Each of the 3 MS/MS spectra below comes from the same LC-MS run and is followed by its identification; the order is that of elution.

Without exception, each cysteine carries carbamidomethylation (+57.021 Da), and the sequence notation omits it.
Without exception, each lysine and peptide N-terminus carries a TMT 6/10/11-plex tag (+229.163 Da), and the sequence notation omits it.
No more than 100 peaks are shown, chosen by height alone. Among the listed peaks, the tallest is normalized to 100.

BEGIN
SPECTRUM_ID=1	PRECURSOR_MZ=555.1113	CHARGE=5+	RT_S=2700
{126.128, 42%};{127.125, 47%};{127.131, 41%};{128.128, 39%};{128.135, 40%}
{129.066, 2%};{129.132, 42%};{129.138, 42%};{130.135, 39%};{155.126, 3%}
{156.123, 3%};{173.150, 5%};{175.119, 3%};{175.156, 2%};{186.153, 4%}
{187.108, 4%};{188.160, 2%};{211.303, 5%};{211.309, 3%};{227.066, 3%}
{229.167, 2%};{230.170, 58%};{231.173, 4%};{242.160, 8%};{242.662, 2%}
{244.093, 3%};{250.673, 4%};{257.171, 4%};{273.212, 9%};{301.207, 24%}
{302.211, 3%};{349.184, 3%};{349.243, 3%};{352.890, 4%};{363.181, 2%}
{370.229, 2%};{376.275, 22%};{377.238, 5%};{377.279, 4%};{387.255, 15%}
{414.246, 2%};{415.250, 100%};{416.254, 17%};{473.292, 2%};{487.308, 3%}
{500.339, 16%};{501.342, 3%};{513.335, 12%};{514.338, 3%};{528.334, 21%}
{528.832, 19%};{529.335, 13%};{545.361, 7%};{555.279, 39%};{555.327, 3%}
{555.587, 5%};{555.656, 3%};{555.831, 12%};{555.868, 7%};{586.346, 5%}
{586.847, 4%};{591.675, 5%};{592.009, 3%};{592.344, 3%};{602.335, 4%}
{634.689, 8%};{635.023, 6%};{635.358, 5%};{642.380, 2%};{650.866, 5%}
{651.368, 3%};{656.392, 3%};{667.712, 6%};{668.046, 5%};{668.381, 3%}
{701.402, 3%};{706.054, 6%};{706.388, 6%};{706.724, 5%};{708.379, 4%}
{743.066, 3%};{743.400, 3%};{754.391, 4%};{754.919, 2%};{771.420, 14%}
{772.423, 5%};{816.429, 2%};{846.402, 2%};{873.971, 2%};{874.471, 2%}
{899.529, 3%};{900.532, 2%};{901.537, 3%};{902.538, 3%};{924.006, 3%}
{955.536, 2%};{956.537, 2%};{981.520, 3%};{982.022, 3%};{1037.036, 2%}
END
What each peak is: 376.275 y1 +K, 513.335 y2 +H, 257.171 y2^2, 642.380 y3 +E, 352.890 y5^3 +GK, 586.346 y6^2 +D, 650.866 y7^2 +E, 708.379 y8^2 +D, 591.675 y9^3 +K, 634.689 y10^3 +E, 667.712 y11^3 +V, 706.054 y12^3 +D, 301.207 b1 +A, 415.250 b2 +N, 528.334 b3 +I, 656.392 b4 +Q, 771.420 b5 +D, 754.391 b5-17, 981.520 b7-18, 273.212 a1, 387.255 a2, 500.339 a3, 244.093 int QD, 473.292 int KD, 487.308 int EK, 602.335 int EKD, 701.402 int DVEK, 230.170 tag ion, 126.128 tag reporter, 127.125 tag reporter, 127.131 tag reporter, 128.128 tag reporter, 128.135 tag reporter, 129.132 tag reporter, 129.138 tag reporter, 130.135 tag reporter, 231.173 tag ion 13C, 302.211 b1 13C, 377.279 y1 13C, 416.254 b2 13C, 501.342 a3 13C, 514.338 y2 13C, 529.335 b3 13C, 586.847 y6^2 13C, 592.009 y9^3 13C, 592.344 y9^3 13C2, 635.023 y10^3 13C, 635.358 y10^3 13C2, 651.368 y7^2 13C, 668.046 y11^3 13C, 668.381 y11^3 13C2, 706.388 y12^3 13C, 706.724 y12^3 13C2, 772.423 b5 13C
Proposed peptides:
- ANIQDVEKDEDGKEHK (0.99)
Protein's organism: Mus musculus

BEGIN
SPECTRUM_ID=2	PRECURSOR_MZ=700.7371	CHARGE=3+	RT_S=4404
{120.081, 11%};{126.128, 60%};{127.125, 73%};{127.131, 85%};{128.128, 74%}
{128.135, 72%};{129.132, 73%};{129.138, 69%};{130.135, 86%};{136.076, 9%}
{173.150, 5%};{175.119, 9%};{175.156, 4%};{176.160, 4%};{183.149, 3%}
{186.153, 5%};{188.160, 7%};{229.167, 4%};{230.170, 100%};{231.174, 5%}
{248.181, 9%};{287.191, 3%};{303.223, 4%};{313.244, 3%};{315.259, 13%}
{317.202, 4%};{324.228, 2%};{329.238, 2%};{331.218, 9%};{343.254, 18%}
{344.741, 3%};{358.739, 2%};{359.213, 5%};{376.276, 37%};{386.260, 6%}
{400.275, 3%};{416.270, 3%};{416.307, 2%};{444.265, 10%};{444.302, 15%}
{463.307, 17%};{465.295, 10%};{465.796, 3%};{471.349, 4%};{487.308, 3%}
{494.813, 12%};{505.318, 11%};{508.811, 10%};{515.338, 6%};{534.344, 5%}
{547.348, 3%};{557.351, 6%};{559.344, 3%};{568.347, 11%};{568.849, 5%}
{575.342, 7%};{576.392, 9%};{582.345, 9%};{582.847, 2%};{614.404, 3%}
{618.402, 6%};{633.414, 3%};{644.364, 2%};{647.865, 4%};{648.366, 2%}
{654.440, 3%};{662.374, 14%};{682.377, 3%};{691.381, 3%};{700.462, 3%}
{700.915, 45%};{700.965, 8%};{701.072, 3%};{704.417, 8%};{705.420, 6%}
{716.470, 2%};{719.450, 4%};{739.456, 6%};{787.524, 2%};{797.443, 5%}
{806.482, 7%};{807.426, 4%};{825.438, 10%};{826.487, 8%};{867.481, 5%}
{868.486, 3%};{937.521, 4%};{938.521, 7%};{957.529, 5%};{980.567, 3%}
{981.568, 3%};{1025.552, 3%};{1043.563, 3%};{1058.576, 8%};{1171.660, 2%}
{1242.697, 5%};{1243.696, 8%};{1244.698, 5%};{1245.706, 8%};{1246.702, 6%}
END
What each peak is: 376.276 y1 +K, 505.318 y2 +E, 618.402 y3 +L, 719.450 y4 +T, 806.482 y5 +S, 937.521 y6 +M, 359.213 b1 +E, 716.470 b2 +K, 358.739 b2^2, 465.295 b4^2 +VN, 508.811 b5^2 +S, 582.345 b6^2 +F, 647.865 b7^2 +M, 691.381 b8^2 +S, 487.308 y2-18, 682.377 b8-18^2, 331.218 a1, 120.081 imm F, 230.170 tag ion, 126.128 tag reporter, 127.125 tag reporter, 127.131 tag reporter, 128.128 tag reporter, 128.135 tag reporter, 129.132 tag reporter, 129.138 tag reporter, 130.135 tag reporter, 231.174 tag ion 13C, 465.796 b4^2 13C, 582.847 b6^2 13C, 648.366 b7^2 13C
Proposed peptides:
- EKVNSFMSTLEK (0.99)
Protein's organism: Mus musculus

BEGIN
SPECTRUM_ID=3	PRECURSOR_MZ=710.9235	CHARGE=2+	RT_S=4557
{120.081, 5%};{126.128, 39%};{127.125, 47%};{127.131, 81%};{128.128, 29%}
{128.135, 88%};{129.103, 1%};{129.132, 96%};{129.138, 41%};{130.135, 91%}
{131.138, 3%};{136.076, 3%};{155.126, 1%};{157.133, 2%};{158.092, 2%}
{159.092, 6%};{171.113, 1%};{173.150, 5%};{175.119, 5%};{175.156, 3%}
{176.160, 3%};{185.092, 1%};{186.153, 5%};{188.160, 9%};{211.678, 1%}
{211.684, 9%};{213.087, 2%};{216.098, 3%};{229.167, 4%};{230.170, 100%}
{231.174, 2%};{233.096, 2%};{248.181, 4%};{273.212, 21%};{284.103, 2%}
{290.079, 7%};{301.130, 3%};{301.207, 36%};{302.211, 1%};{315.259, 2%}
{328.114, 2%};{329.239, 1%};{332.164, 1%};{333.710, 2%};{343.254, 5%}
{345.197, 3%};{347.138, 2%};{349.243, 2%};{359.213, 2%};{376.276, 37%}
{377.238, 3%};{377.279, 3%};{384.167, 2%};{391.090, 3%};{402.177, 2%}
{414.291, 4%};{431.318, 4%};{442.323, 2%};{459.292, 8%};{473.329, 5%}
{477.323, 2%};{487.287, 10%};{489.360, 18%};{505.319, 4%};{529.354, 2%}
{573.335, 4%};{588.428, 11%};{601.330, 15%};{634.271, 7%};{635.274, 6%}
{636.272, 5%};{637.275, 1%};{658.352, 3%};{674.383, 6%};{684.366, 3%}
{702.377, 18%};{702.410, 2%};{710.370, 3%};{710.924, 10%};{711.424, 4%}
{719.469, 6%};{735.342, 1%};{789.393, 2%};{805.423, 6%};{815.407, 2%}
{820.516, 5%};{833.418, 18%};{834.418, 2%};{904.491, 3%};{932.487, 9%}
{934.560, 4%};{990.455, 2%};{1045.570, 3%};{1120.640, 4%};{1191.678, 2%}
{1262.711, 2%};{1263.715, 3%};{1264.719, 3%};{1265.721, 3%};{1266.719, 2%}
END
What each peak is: 376.276 y1 +K, 489.360 y2 +L, 588.428 y3 +V, 719.469 y4 +M, 820.516 y5 +T, 934.560 y6 +N, 1120.640 y7 +W, 301.207 b1 +A, 487.287 b2 +W, 601.330 b3 +N, 702.377 b4 +T, 833.418 b5 +M, 932.487 b6 +V, 1045.570 b7 +L, 684.366 b4-18, 815.407 b5-18, 273.212 a1, 459.292 a2, 573.335 a3, 674.383 a4, 805.423 a5, 904.491 a6, 702.410 precursor-17^2, 710.924 precursor^2, 216.098 int NT, 233.096 int TM, 301.130 int WN, 332.164 int TMV, 347.138 int NTM, 384.167 int WNT-18, 402.177 int WNT, 159.092 imm W, 230.170 tag ion, 126.128 tag reporter, 127.125 tag reporter, 127.131 tag reporter, 128.128 tag reporter, 128.135 tag reporter, 129.132 tag reporter, 129.138 tag reporter, 130.135 tag reporter, 131.138 tag reporter, 231.174 tag ion 13C, 302.211 b1 13C, 377.279 y1 13C, 711.424 precursor^2 13C, 834.418 b5 13C
Proposed peptides:
- AWNTMVLK (0.99)
Protein's organism: Mus musculus

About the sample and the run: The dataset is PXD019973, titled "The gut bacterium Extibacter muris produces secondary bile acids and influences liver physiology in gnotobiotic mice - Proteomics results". The sample comes from Mus musculus. Conditions of this sample: material: liver. Proteolysis was carried out with trypsin. MS used: Q Exactive HF.